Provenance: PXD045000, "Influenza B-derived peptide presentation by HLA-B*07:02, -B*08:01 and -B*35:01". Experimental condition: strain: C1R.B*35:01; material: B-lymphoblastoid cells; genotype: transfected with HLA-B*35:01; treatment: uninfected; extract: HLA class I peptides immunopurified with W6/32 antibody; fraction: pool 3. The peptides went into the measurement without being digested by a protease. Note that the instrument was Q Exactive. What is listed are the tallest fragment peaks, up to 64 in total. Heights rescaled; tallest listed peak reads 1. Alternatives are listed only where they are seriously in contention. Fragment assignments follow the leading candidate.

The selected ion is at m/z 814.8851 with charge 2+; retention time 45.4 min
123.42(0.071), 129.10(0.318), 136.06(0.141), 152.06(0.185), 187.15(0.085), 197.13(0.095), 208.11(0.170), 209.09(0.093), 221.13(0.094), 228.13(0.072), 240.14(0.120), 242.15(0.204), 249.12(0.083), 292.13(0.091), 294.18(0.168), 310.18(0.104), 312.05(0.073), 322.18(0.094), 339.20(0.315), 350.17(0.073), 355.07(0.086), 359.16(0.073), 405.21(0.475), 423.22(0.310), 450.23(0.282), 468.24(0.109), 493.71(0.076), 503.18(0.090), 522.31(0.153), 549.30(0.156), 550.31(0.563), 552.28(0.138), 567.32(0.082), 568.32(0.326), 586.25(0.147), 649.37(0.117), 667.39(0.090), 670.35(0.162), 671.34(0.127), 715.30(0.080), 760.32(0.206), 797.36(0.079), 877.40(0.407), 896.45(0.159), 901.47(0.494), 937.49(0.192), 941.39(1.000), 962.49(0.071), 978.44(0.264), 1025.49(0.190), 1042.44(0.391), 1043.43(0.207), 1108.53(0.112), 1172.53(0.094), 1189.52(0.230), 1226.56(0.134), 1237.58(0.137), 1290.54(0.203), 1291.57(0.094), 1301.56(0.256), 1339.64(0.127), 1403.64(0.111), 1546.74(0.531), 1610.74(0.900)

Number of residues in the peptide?
The peptide is 13 residues long.

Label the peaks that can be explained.
941.39 -> y7, 877.40 -> y7-CH4SO, 1042.44 -> y8, 339.20 -> b3, 423.22 -> b4-NH3, 1301.56 -> b11-H2O, 1189.52 -> y9, 760.32 -> PEEM[+15.9949]EK internal, 1290.54 -> y10, 1025.49 -> b9-H2O, 208.11 -> b2-H2O, 670.35 -> b6-H2O, 896.45 -> b8-H2O, 586.25 -> y4, 1226.56 -> y10-CH4SO, 671.34 -> b6-NH3, 1339.64 -> y11-CH4SO, 1403.64 -> y11, 310.18 -> y2, 1172.53 -> b10-H2O, 322.18 -> b3-NH3, 209.09 -> b2-NH3, 503.18 -> PEEM[+15.9949] internal, 715.30 -> y5, 350.17 -> TFT internal

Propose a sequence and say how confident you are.
QPITFTPEEM[+15.9949]EKY
Reliability: 0.99

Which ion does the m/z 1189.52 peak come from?
Peak m/z 1189.52 -> y9: the last 9 residues (FTPEEMEKY), charge 1+.

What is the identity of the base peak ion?
m/z: 941.39 | Ion: y7 | Description: the last 7 residues (PEEMEKY), charge 1+

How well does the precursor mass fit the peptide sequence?
m/z calculated: 814.8793. Resulting error: +7.2 ppm.